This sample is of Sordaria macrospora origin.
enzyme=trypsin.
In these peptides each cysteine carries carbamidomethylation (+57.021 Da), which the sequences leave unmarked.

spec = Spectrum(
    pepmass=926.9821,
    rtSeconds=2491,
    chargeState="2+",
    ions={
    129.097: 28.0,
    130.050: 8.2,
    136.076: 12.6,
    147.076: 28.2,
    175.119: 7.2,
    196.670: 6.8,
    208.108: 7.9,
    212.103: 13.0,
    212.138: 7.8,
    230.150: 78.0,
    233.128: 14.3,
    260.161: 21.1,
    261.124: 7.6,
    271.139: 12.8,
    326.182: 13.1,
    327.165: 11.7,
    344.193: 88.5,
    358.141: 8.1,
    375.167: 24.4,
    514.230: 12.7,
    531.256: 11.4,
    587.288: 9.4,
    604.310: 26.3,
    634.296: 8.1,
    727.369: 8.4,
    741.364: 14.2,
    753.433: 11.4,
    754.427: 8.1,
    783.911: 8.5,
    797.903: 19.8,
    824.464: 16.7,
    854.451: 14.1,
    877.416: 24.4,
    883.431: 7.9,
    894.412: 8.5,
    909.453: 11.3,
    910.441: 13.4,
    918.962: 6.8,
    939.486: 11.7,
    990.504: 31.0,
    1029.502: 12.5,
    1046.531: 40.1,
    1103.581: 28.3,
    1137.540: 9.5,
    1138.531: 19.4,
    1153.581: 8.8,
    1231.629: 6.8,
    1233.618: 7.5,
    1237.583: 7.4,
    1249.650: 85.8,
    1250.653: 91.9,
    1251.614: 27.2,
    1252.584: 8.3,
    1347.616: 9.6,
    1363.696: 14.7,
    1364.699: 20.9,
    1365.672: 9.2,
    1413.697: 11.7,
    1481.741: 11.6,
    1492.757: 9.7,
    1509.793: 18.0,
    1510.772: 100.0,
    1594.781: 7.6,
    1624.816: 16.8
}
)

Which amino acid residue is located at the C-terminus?
Q (glutamine).

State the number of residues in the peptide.
Length: 17 residues.

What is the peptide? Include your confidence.
TKNPYPNVDAHSGVLLQ - 99%

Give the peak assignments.
y1 (147.08); y2 (260.16); y7 (753.43); y8 (824.46); y9 (939.49); y12 (1249.65); b2 (230.15); b3 (344.19); b5 (604.31); b9 (1029.50); y1-NH3 (130.05); y14-NH3 (1492.76); b2-H2O (212.14); b3-H2O (326.18); b3-NH3 (327.17); b5-NH3 (587.29); internal NPY (375.17); internal PNVDAH (634.30); imm(Y) (136.08); y12 M+1 (1250.65)

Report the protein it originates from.
Citrate synthase (SMACR_02401, A0A8S8ZFM5), residues 399 to 415.

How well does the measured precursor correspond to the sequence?
Expected m/z 926.9812; deviation +0.9 ppm.

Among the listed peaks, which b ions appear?
b2, b3, b5 and b9.